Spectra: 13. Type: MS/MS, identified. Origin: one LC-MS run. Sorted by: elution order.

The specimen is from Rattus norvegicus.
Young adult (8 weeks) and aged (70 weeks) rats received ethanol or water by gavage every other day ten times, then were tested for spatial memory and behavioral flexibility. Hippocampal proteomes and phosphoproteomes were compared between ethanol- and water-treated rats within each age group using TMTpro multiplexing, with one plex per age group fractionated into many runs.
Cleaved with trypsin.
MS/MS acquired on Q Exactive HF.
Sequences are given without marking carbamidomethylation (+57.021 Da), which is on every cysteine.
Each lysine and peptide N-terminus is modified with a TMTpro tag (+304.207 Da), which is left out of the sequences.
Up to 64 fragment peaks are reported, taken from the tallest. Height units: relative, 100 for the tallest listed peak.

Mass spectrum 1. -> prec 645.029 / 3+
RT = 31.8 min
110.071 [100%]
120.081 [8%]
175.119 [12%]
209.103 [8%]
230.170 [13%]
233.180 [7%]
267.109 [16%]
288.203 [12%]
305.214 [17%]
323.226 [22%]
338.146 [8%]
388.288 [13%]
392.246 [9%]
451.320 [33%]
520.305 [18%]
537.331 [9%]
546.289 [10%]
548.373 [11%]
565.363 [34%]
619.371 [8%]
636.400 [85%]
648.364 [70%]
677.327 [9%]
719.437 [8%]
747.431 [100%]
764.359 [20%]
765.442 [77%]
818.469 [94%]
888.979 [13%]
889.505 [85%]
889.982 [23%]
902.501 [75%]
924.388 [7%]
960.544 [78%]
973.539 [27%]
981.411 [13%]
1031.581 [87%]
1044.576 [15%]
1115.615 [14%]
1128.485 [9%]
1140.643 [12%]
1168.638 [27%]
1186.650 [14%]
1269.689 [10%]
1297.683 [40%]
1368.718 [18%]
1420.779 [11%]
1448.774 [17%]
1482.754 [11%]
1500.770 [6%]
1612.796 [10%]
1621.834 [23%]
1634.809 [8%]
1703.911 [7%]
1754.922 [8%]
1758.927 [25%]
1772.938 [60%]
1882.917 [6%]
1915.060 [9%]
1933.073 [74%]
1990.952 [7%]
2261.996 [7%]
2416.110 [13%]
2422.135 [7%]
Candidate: SQQVAAAAHEANK
Conf.: very high
Elemental formula: C70[13C]14H139N21[15N]4O26; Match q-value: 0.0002; Order not fixed by the main ion series: none
Fragment ions:
Imm-H: 110.071
internal AH: 209.103
internal HE: 267.109
intact tag: 305.214
internal AHE: 338.146
b1: 392.246
y1: 451.320
b2: 520.305
y2: 565.363
y3-NH3: 619.371
y3: 636.400
b3: 648.364
a4: 719.437
b4: 747.431
y4: 765.442
b5: 818.469
b6: 889.505
y5: 902.501
b7: 960.544
y6: 973.539
b8: 1031.581
y7: 1044.576
y8: 1115.615
a9: 1140.643
b9: 1168.638
y9: 1186.650
a10: 1269.689
b10: 1297.683
b11: 1368.718
b12: 1482.754
precursor: 1933.073

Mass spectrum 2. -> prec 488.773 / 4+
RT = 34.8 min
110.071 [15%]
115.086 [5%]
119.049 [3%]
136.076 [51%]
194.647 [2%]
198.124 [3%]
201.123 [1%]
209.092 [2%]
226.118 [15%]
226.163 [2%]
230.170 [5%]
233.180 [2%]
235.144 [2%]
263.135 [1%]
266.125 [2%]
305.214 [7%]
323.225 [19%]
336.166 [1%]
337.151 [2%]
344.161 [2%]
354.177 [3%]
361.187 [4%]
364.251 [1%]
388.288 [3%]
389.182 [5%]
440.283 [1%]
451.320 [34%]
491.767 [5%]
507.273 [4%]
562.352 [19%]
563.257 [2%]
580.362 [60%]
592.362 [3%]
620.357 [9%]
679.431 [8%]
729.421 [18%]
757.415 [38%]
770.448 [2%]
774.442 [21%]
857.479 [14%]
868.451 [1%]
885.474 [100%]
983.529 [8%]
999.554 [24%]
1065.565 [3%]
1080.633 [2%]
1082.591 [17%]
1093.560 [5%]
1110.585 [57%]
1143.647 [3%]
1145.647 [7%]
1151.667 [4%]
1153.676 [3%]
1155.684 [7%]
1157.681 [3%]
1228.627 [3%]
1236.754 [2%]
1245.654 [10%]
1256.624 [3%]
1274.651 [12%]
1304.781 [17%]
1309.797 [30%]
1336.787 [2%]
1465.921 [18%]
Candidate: DSLHQPQYVEK
Conf.: very high
Elemental formula: C75[13C]14H140N18[15N]4O26; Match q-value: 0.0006; Order not fixed by the main ion series: D1-S2
Fragment ions:
Imm-H: 110.071
Imm-Y: 136.076
internal QP-CO: 198.124
internal SL: 201.123
internal QP: 226.118
y1²⁺: 226.163
internal HQ: 266.125
intact tag: 305.214
internal QPQ: 354.177
internal PQY: 389.182
y1: 451.320
b6²⁺: 491.767
b2: 507.273
y2-H2O: 562.352
y2: 580.362
a3: 592.362
b3: 620.357
y3: 679.431
a4: 729.421
b4: 757.415
a5: 857.479
b5-NH3: 868.451
b5: 885.474
a7: 1082.591
b7-NH3: 1093.560
b7: 1110.585
b8-NH3: 1256.624

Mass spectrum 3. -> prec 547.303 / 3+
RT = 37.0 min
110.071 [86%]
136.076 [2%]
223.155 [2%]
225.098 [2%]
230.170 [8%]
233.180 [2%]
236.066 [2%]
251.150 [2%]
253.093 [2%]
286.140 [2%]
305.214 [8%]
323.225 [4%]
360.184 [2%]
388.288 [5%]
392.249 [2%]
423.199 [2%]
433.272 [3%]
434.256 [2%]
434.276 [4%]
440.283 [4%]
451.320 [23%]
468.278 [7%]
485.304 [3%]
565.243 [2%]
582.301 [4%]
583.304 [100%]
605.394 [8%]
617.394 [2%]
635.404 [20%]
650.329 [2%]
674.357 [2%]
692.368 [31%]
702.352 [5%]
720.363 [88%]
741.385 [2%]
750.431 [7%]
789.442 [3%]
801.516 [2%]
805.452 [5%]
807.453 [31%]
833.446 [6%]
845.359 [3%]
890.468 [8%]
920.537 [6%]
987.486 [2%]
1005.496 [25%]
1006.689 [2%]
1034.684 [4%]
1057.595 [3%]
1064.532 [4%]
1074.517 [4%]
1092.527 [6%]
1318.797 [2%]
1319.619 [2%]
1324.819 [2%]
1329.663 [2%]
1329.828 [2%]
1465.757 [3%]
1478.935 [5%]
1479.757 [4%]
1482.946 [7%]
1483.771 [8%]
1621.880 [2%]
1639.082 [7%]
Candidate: YDHLGDSPK
Conf.: very high
Elemental formula: C61[13C]14H116N14[15N]4O22; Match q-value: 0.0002; Order not fixed by the main ion series: none
Fragment ions:
Imm-H: 110.071
Imm-Y: 136.076
internal HL-CO: 223.155
internal DH-CO: 225.098
internal HL: 251.150
internal DH: 253.093
internal LGD: 286.140
intact tag: 305.214
internal DHLG: 423.199
a1: 440.283
y1: 451.320
b1: 468.278
b2: 583.304
y3-H2O: 617.394
y3: 635.404
a3: 692.368
b3-H2O: 702.352
b3: 720.363
y4: 750.431
y5-H2O: 789.442
a4: 805.452
y5: 807.453
b4: 833.446
b5: 890.468
y6: 920.537
b6-H2O: 987.486
b6: 1005.496
y7: 1057.595
a7: 1064.532
b7-H2O: 1074.517
b7: 1092.527

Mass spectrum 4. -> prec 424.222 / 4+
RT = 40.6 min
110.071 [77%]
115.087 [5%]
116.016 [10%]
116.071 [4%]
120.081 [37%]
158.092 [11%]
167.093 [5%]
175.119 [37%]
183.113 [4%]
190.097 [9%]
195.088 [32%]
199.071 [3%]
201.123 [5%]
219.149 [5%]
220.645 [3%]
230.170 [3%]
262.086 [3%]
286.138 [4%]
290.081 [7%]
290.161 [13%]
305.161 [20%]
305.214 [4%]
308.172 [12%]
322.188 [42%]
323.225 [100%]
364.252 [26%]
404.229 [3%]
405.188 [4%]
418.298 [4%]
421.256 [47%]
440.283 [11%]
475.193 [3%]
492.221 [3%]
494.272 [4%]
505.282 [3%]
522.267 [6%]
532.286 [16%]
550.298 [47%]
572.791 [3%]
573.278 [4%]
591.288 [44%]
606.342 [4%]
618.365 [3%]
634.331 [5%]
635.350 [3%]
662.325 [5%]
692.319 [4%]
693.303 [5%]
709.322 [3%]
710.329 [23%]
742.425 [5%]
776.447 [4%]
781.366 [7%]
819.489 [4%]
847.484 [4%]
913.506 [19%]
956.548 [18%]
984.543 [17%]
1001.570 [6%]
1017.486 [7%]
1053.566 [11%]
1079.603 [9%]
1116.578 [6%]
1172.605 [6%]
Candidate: HGLDVSACEVFR
Conf.: very high
Elemental formula: C67[13C]7H117N19[15N]2O22S; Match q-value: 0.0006; Order not fixed by the main ion series: H1-S6
Fragment ions:
Imm-H: 110.071
Imm-F: 120.081
y1-NH3: 158.092
y1: 175.119
internal CE-CO: 262.086
internal GLD: 286.138
internal CE: 290.081
y2-NH3: 305.161
intact tag: 305.214
y2: 322.188
y3-NH3: 404.229
y3: 421.256
y4-H2O: 532.286
y4: 550.298
b8²⁺: 572.791
y5-H2O: 692.319
y5-NH3: 693.303
y5: 710.329
y6: 781.366
b6: 913.506
a7: 956.548
b7: 984.543

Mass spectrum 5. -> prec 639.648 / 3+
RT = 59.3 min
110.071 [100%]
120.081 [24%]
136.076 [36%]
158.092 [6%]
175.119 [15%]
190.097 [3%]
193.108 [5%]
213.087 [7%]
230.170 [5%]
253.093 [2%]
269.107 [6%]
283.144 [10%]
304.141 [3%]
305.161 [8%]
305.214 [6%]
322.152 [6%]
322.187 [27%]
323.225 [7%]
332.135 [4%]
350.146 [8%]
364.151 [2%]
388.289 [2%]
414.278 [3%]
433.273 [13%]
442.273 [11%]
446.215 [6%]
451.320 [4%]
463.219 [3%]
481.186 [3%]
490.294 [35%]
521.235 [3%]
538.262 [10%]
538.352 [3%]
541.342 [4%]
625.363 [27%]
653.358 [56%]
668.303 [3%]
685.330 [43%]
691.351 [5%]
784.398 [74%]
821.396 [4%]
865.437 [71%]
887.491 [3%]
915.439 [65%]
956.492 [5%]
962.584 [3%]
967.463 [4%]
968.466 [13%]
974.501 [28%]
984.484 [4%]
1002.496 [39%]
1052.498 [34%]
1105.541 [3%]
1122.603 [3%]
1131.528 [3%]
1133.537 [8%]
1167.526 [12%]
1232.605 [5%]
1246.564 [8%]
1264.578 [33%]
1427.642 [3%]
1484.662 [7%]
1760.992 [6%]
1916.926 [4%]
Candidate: QGYPDHMVFSEFR
Conf.: very high
Elemental formula: C81[13C]7H126N20[15N]2O24S; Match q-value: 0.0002; Order not fixed by the main ion series: S10-E11
Fragment ions:
Imm-H: 110.071
Imm-F: 120.081
Imm-Y: 136.076
y1-NH3: 158.092
y1: 175.119
internal PD: 213.087
internal DH: 253.093
internal HM: 269.107
y2-NH3: 305.161
intact tag: 305.214
y2: 322.187
internal PDH: 350.146
internal FSE: 364.151
b1: 433.273
internal VFSE: 463.219
internal PDHM: 481.186
b2: 490.294
y4-NH3: 521.235
y4: 538.262
a3: 625.363
b3: 653.358
y5-NH3: 668.303
y5: 685.330
y6: 784.398
b5: 865.437
y7: 915.439
a6: 974.501
b6-H2O: 984.484
b6: 1002.496
y8: 1052.498
a7: 1105.541
b7: 1133.537
y9: 1167.526
b8: 1232.605
y10-H2O: 1246.564
y10: 1264.578
y11: 1427.642
y12: 1484.662
precursor: 1916.926

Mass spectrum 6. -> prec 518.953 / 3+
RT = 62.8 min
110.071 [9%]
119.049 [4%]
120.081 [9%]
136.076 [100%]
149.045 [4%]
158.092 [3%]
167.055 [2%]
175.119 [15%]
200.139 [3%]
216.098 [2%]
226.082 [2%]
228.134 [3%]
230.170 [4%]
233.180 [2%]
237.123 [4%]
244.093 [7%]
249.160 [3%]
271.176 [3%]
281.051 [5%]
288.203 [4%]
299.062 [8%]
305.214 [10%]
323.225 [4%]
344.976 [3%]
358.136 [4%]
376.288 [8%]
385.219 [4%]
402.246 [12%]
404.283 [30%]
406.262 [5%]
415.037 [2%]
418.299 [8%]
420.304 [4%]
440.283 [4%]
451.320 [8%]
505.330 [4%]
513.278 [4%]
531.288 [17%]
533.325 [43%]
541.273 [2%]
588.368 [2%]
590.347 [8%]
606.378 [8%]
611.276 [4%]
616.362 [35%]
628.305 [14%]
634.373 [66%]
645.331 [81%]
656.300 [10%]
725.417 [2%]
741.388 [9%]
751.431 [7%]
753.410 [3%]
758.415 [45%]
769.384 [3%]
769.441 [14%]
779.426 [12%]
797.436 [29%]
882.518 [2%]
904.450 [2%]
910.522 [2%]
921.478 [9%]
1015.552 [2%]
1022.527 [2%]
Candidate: VETYLNENLR
Conf.: very high
Elemental formula: C62[13C]7H112N16[15N]2O22; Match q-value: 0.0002; Order not fixed by the main ion series: none
Fragment ions:
Imm-Y: 136.076
y1-NH3: 158.092
y1: 175.119
internal LN-CO: 200.139
internal NE-CO: 216.098
internal NE-H2O: 226.082
internal LN: 228.134
internal NE: 244.093
y2-NH3: 271.176
y2: 288.203
intact tag: 305.214
internal NEN: 358.136
a1: 376.288
y3-NH3: 385.219
y3: 402.246
b1: 404.283
a2: 505.330
precursor-NH3³⁺: 513.278
y4: 531.288
b2: 533.325
a3: 606.378
b3-H2O: 616.362
y5-NH3: 628.305
b3: 634.373
y5: 645.331
y6-NH3: 741.388
y6: 758.415
a4: 769.441
b4-H2O: 779.426
b4: 797.436
y7-NH3: 904.450
b5: 910.522
y7: 921.478
y8: 1022.527

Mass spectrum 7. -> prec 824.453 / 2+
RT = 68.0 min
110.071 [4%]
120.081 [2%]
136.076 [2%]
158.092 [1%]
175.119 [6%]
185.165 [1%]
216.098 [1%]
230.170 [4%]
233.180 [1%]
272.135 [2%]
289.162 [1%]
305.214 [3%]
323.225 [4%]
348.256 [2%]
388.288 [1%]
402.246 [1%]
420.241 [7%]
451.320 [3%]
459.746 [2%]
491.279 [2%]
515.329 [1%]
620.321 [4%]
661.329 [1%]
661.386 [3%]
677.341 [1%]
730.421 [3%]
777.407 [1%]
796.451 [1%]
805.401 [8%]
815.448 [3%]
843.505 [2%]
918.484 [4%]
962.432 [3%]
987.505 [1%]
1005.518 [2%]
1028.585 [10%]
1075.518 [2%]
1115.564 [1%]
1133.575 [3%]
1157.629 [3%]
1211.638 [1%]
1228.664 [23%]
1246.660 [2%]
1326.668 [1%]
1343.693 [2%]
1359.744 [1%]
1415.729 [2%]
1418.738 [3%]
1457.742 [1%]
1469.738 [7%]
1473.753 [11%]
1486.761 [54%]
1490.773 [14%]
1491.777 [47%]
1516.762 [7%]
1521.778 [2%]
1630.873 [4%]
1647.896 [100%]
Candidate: DAEGQISQLLNR
Conf.: very high
Elemental formula: C63[13C]7H119N19[15N]2O24; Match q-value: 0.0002; Order not fixed by the main ion series: none
Fragment ions:
y1-NH3: 158.092
y1: 175.119
y2-NH3: 272.135
y2: 289.162
intact tag: 305.214
y3: 402.246
b1: 420.241
b2: 491.279
y4: 515.329
b3: 620.321
b4: 677.341
y6: 730.421
a5: 777.407
b5: 805.401
precursor-H2O²⁺: 815.448
y7: 843.505
b6: 918.484
b7-H2O: 987.505
b7: 1005.518
y9: 1028.585
b8-H2O: 1115.564
b8: 1133.575
y10: 1157.629
y11-NH3: 1211.638
y11: 1228.664
b9: 1246.660
b10: 1359.744
precursor: 1647.896

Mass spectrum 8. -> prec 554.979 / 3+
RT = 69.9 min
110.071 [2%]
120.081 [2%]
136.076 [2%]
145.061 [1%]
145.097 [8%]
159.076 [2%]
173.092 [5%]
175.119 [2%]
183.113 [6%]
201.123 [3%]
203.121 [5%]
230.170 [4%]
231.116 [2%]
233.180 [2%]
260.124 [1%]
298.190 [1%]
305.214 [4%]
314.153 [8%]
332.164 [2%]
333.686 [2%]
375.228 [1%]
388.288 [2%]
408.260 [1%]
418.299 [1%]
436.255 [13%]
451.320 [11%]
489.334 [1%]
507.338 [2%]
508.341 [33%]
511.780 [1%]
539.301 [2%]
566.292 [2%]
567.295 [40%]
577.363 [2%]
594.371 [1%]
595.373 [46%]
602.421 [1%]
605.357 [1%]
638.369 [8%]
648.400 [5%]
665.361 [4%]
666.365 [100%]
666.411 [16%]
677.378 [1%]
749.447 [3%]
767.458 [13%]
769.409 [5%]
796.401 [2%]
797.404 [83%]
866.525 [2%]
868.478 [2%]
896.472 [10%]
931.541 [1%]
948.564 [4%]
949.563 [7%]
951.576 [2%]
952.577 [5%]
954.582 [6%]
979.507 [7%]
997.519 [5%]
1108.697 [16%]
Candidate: MMVMVTASGK
Conf.: very high
Elemental formula: C59[13C]14H129N13[15N]4O19S3; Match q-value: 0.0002; Order not fixed by the main ion series: none
Fragment ions:
internal SG: 145.061
internal TA-CO: 145.097
internal AS: 159.076
internal TA: 173.092
internal VT-H2O: 183.113
internal VT: 201.123
internal MV-CO: 203.121
internal MV: 231.116
internal TAS: 260.124
y3²⁺: 298.190
intact tag: 305.214
internal MVT-H2O: 314.153
internal MVT: 332.164
y5-H2O²⁺: 375.228
a1: 408.260
b1: 436.255
y1: 451.320
y2: 508.341
a2: 539.301
b2: 567.295
y3-H2O: 577.363
y3: 595.373
a3: 638.369
y4-H2O: 648.400
b3: 666.365
y4: 666.411
y5-H2O: 749.447
y5: 767.458
a4: 769.409
b4: 797.404
y6: 866.525
a5: 868.478
b5: 896.472
b6-H2O: 979.507
b6: 997.519

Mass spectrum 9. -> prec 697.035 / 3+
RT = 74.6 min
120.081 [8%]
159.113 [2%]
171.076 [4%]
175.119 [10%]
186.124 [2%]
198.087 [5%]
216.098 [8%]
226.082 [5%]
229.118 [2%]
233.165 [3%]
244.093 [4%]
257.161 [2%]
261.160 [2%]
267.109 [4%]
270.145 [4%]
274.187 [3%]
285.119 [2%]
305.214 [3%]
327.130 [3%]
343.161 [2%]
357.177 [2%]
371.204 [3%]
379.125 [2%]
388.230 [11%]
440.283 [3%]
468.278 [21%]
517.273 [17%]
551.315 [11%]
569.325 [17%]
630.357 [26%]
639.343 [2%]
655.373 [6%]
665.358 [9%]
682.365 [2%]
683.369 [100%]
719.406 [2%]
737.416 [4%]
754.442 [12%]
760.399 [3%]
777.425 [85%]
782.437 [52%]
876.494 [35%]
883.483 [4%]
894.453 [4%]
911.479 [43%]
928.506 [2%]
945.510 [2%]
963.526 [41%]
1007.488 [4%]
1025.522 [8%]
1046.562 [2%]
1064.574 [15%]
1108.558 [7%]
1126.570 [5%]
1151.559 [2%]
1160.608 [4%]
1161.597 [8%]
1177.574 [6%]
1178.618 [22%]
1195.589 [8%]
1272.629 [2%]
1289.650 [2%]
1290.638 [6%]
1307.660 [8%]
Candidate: YTNVENTSVFLENVR
Conf.: very high
Elemental formula: C86[13C]7H146N22[15N]2O30; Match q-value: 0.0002; Order not fixed by the main ion series: none
Fragment ions:
Imm-F: 120.081
y1: 175.119
internal TN-H2O: 198.087
internal TN: 216.098
internal EN-H2O: 226.082
internal VE: 229.118
internal FL-CO: 233.165
internal EN: 244.093
y2-NH3: 257.161
internal FL: 261.160
y2: 274.187
intact tag: 305.214
internal NVE: 343.161
internal LEN: 357.177
y3-NH3: 371.204
y3: 388.230
a1: 440.283
b1: 468.278
y4: 517.273
b2-H2O: 551.315
b2: 569.325
y5: 630.357
a3: 655.373
b3-H2O: 665.358
b3: 683.369
a4: 754.442
y6-NH3: 760.399
y6: 777.425
b4: 782.437
y7: 876.494
a5: 883.483
b5-NH3: 894.453
b5: 911.479
y8-H2O: 945.510
y8: 963.526
b6: 1025.522
y9-H2O: 1046.562
y9: 1064.574
b7-H2O: 1108.558
b7: 1126.570
y10-H2O: 1160.608
y10-NH3: 1161.597
y10: 1178.618
b8-H2O: 1195.589
y11-H2O: 1289.650
y11-NH3: 1290.638
y11: 1307.660

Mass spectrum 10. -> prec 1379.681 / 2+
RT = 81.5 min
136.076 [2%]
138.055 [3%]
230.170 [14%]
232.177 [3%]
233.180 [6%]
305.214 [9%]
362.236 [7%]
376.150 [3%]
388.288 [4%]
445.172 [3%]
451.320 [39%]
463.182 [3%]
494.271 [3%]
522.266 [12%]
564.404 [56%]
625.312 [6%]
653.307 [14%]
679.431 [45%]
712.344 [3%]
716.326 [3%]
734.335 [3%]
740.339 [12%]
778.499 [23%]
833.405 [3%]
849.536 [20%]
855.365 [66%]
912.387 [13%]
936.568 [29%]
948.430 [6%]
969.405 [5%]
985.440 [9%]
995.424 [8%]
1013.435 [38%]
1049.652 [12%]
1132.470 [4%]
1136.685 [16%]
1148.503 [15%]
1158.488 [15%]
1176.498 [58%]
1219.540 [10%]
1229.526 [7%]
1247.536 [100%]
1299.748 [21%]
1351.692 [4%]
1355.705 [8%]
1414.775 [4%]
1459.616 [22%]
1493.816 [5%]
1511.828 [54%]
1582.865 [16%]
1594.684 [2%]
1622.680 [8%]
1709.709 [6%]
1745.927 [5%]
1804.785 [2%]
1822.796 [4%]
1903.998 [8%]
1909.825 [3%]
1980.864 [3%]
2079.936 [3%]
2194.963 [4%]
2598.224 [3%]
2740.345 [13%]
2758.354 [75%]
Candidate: GCMSDGTYAPDYSLSAVDLK
Conf.: very high
Elemental formula: C107[13C]14H190N24[15N]4O40S2; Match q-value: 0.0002; Order not fixed by the main ion series: none
Fragment ions:
Imm-Y: 136.076
intact tag: 305.214
b1: 362.236
internal PDY: 376.150
y1: 451.320
internal PDYS: 463.182
a2: 494.271
b2: 522.266
y2: 564.404
a3: 625.312
b3: 653.307
y3: 679.431
a4: 712.344
b4: 740.339
y4: 778.499
y5: 849.536
b5: 855.365
b6: 912.387
y6: 936.568
a7: 985.440
b7-H2O: 995.424
b7: 1013.435
y7: 1049.652
y8: 1136.685
a8: 1148.503
b8-H2O: 1158.488
b8: 1176.498
a9: 1219.540
b9-H2O: 1229.526
b9: 1247.536
y9: 1299.748
y10: 1414.775
b11: 1459.616
y11-H2O: 1493.816
y11: 1511.828
y12: 1582.865
a12: 1594.684
b12: 1622.680
b13: 1709.709
y13: 1745.927
b14-H2O: 1804.785
b14: 1822.796
y15: 1903.998
b15: 1909.825
b16: 1980.864
b17: 2079.936
b18: 2194.963
precursor: 2758.354

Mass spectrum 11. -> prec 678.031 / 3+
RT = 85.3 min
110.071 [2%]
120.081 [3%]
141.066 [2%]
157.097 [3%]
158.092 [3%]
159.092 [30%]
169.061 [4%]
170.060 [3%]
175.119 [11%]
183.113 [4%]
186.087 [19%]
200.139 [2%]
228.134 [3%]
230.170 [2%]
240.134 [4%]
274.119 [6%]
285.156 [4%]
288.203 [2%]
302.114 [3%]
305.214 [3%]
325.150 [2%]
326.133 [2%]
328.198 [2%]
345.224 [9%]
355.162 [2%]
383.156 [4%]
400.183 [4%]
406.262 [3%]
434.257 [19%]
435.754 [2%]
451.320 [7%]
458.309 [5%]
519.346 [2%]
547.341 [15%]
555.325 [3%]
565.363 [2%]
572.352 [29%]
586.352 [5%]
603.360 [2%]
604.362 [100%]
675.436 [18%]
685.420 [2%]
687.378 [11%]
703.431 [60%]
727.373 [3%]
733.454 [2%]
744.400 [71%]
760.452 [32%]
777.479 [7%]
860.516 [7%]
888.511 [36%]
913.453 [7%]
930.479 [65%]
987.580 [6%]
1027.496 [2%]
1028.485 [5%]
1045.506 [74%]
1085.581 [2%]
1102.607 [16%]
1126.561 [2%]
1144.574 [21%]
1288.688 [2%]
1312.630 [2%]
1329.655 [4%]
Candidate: ELGVGQVDWGDNLGLR
Conf.: very high
Elemental formula: C83[13C]7H143N23[15N]2O28; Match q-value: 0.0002; Order not fixed by the main ion series: none
Fragment ions:
internal GV: 157.097
y1-NH3: 158.092
Imm-W: 159.092
y1: 175.119
internal GQ: 186.087
internal QV-CO: 200.139
internal QV: 228.134
internal DW-CO: 274.119
internal VGQ: 285.156
y2: 288.203
internal DW: 302.114
intact tag: 305.214
y3-NH3: 328.198
y3: 345.224
internal GQVD: 400.183
a1: 406.262
b1: 434.257
y4: 458.309
a2: 519.346
b2: 547.341
y5-NH3: 555.325
y5: 572.352
b3-H2O: 586.352
b3: 604.362
a4: 675.436
b4-H2O: 685.420
y6: 687.378
b4: 703.431
y7-NH3: 727.373
y7: 744.400
b5: 760.452
a6: 860.516
b6: 888.511
y8-NH3: 913.453
y8: 930.479
b7: 987.580
y9-H2O: 1027.496
y9-NH3: 1028.485
y9: 1045.506
b8-NH3: 1085.581
b8: 1102.607
y10-H2O: 1126.561
y10: 1144.574
b9: 1288.688
y12-NH3: 1312.630
y12: 1329.655

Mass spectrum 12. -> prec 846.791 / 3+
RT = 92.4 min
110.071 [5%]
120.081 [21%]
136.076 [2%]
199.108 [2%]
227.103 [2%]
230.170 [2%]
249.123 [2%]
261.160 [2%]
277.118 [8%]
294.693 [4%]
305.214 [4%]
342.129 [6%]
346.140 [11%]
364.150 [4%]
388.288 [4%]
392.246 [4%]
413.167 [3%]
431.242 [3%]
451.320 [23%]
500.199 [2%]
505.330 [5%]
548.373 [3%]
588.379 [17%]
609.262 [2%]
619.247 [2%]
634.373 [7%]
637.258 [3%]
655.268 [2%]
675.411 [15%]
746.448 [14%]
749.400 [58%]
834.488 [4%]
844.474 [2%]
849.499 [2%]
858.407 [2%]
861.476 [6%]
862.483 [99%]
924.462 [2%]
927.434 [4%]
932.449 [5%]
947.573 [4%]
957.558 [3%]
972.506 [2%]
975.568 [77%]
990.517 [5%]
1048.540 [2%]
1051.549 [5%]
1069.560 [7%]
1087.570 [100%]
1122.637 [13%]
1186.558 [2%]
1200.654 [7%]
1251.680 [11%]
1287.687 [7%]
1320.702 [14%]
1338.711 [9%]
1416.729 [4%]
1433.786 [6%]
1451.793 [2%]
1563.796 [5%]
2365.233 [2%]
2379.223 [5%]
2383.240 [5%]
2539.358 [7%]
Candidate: SLEDLIFESLPEDASHK
Conf.: very high
Elemental formula: C101[13C]14H182N22[15N]4O37; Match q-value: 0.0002; Order not fixed by the main ion series: none
Fragment ions:
Imm-H: 110.071
Imm-F: 120.081
internal PE-CO: 199.108
internal PE: 227.103
internal FE-CO: 249.123
internal IF: 261.160
internal FE: 277.118
y2²⁺: 294.693
intact tag: 305.214
internal PED: 342.129
internal FES-H2O: 346.140
internal FES: 364.150
b1: 392.246
internal PEDA: 413.167
y5²⁺: 431.242
y1: 451.320
internal PEDAS: 500.199
b2: 505.330
y2: 588.379
b3: 634.373
internal PEDASH: 637.258
y3: 675.411
y4: 746.448
b4: 749.400
a5: 834.488
b5-H2O: 844.474
y5: 861.476
b5: 862.483
a6: 947.573
b6-H2O: 957.558
y6-H2O: 972.506
b6: 975.568
y6: 990.517
y7-H2O: 1069.560
y7: 1087.570
b7: 1122.637
y8: 1200.654
b8: 1251.680
y9: 1287.687
b9-H2O: 1320.702
b9: 1338.711
y10: 1416.729
b10-H2O: 1433.786
b10: 1451.793
y11: 1563.796

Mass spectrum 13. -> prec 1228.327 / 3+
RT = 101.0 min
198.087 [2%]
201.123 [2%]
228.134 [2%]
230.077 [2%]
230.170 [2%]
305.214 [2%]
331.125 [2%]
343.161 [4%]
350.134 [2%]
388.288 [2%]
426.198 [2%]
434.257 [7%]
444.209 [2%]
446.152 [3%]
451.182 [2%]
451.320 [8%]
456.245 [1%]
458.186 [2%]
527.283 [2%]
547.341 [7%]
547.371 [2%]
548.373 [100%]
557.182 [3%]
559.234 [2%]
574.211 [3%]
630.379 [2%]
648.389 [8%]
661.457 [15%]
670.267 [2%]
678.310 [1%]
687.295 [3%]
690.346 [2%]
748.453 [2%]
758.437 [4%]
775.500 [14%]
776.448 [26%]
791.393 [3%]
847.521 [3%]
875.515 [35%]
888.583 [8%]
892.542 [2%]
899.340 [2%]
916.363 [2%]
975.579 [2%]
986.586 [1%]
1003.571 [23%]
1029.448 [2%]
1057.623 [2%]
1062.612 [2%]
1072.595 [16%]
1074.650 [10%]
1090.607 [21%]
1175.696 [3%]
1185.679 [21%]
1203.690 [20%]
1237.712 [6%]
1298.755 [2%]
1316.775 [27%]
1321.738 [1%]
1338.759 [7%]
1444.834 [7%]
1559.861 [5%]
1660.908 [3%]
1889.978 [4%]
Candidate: EITQVQSLIQDTNDINDITYADLNLPK
Conf.: very high
Elemental formula: C149[13C]14H266N36[15N]4O55; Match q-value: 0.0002; Order not fixed by the main ion series: N13-D14, I15-I18, A21-D22
Fragment ions:
internal SL: 201.123
internal QV: 228.134
internal ND: 230.077
intact tag: 305.214
internal DTN: 331.125
internal NDI: 343.161
internal YAD: 350.134
b1: 434.257
internal TNDI: 444.209
internal DTND: 446.152
internal TYAD: 451.182
y1: 451.320
internal INDI: 456.245
internal DIND: 458.186
b2: 547.341
y2: 548.373
b3-H2O: 630.379
b3: 648.389
y3: 661.457
a4: 748.453
b4-H2O: 758.437
y4: 775.500
b4: 776.448
a5: 847.521
b5: 875.515
y5: 888.583
a6: 975.579
y6-NH3: 986.586
b6: 1003.571
y7-NH3: 1057.623
a7: 1062.612
b7-H2O: 1072.595
y7: 1074.650
b7: 1090.607
a8: 1175.696
b8-H2O: 1185.679
b8: 1203.690
y8: 1237.712
b9-H2O: 1298.755
b9: 1316.775
y9-NH3: 1321.738
y9: 1338.759
b10: 1444.834
b11: 1559.861
b12: 1660.908
b14: 1889.978